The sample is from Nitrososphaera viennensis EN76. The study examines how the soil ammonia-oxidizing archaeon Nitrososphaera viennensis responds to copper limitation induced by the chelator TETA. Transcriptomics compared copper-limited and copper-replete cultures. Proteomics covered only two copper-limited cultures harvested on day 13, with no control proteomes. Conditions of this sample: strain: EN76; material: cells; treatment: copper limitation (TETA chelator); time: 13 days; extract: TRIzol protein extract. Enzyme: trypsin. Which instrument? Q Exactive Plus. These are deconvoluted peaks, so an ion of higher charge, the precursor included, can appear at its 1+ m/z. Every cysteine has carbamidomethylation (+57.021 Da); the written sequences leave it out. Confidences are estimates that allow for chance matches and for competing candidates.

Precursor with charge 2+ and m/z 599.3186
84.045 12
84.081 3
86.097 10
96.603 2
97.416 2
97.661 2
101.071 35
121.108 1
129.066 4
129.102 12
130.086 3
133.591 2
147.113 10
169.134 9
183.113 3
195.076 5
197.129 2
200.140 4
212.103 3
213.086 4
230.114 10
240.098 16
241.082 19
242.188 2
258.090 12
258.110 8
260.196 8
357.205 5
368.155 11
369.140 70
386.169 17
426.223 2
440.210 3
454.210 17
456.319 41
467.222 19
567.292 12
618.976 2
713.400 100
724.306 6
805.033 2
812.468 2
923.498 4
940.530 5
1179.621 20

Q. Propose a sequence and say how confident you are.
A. QEQVPCPVLK
Est. probability: 99%

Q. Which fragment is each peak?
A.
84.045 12 imm E-H2O
84.081 3 imm K-NH3
86.097 10 imm L/I
96.603 2 unknown
97.416 2 unknown
97.661 2 unknown
101.071 35 a1+
121.108 1 unknown
129.066 4 unknown
129.102 12 y1-H2O+
130.086 3 y1-NH3+
133.591 2 unknown
147.113 10 y1+
169.134 9 internal VP-CO
183.113 3 unknown
195.076 5 unknown
197.129 2 internal VP
200.140 4 unknown
212.103 3 unknown
213.086 4 unknown
230.114 10 a2+
240.098 16 b2-H2O+
241.082 19 b2-NH3+
242.188 2 y2-H2O+
258.090 12 internal PC
258.110 8 b2+
260.196 8 y2+
357.205 5 y6++
368.155 11 b3-H2O+
369.140 70 b3-NH3+
386.169 17 b3+
426.223 2 unknown
440.210 3 unknown
454.210 17 internal VPCP
456.319 41 y4+
467.222 19 b4-H2O+
567.292 12 unknown
618.976 2 unknown
713.400 100 y6+
724.306 6 b6-H2O+
805.033 2 unknown
812.468 2 y7+
923.498 4 y8-NH3+
940.530 5 y8+
1179.621 20 unknown

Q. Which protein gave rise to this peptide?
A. Uncharacterized protein (NVIE_003190, A0A060HGP6), residues 66 to 75.

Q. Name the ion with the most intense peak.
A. mz=713.400; ion=y6+; description=the last 6 residues (PCPVLK), charge 1+

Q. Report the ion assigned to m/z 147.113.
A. The peak at m/z 147.113 is assigned to y1+, which represents the last residue (K), charge 1+.

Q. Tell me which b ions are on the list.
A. b2 and b3.